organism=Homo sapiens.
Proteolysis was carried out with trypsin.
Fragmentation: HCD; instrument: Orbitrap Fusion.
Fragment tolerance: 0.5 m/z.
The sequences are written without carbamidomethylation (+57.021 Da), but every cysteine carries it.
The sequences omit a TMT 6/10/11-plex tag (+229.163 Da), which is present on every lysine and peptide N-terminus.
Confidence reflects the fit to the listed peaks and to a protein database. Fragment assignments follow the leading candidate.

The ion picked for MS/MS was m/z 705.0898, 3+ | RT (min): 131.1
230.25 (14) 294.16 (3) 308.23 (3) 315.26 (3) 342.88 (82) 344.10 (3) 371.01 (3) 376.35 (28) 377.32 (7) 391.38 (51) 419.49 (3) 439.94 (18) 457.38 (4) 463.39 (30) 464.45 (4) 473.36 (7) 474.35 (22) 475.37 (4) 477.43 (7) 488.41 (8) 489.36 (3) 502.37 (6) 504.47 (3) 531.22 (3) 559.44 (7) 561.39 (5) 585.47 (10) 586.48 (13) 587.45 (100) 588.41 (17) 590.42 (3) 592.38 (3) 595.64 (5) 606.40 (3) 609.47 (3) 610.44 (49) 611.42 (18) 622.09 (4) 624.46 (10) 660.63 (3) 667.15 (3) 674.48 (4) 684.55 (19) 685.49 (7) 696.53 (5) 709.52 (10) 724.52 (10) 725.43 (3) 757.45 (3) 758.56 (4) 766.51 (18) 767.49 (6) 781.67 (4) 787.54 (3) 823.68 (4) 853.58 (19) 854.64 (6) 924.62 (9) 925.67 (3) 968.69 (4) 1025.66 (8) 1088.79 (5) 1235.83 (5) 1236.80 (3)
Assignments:
y1 +K	376.35
y2 +S	463.39
y3 +F	610.44
y4 +V	709.52
y5 +G	766.51
y6 +S	853.58
y7 +A	924.62
y8 +T	1025.66
y10 +PL	1235.83
y11++ +P	667.15
b2 +LM	474.35
b3 +L	587.45
b4 +P	684.55
b4++	342.88
b5 +P	781.67
b5++	391.38
b6++ +P	439.94
b8 +PL	1088.79
b9++ +T	595.64
b11++ +AS	674.48
b9-H2O++	586.48
a1	315.26
a3	559.44
y1 isotope	377.32
y2 isotope	464.45
b2 isotope	475.37
b3 isotope	588.41
y3 isotope	611.42
b4 isotope	685.49
y5 isotope	767.49
y6 isotope	854.64
y7 isotope	925.67
y10 isotope	1236.80
Proposed sequence: LMLPPPPLTASGVFSK
Probability correct: 0.99
Alternatives: -
Mods: only the fixed ones
Elemental formula: C94[13C]8H167N19[15N]2O24S
Error: +2.5 ppm
Share of listed intensity explained: 80%
Source protein: DNA ligase 1 (LIG1, P18858)
Location: 392-407
Species: Homo sapiens
Residues whose order the peaks leave open: L1-M2, P7-L8